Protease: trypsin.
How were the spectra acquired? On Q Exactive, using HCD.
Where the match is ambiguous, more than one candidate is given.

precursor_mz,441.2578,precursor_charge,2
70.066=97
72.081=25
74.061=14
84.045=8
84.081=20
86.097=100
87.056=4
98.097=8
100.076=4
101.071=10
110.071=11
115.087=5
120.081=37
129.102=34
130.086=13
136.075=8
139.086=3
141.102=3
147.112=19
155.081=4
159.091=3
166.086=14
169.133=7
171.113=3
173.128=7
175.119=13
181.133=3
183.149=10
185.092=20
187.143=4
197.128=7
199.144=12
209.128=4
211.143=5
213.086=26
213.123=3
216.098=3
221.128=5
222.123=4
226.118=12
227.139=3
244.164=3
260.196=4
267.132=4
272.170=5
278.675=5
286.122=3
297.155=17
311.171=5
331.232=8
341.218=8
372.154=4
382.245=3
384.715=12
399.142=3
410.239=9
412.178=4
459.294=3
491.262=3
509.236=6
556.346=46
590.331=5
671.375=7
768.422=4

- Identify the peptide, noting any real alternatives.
  LPDPQALK, probability 99%

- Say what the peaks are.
  * 147.112 = y1
* 260.196 = y2
* 331.232 = y3
* 459.294 = y4
* 556.346 = y5
* 278.675 = y5^2
* 671.375 = y6
* 768.422 = y7
* 384.715 = y7^2
* 211.143 = b2
* 129.102 = y1-H2O
* 130.086 = y1-NH3
* 183.149 = a2
* 185.092 = int. PD-CO
* 213.086 = int. PD
* 226.118 = int. PQ
* 297.155 = int. PQA
* 410.239 = int. PQAL
* 412.178 = int. DPQA
* 509.236 = int. PDPQA
* 70.066 = imm P
* 84.045 = imm Q-NH3
* 84.081 = imm K-NH3
* 86.097 = imm L/I
* 101.071 = imm Q

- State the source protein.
  Progranulin (GRN, P28799), residues 354 to 361.

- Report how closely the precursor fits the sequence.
  With a calculated m/z of 441.2582, the error comes to -0.9 ppm.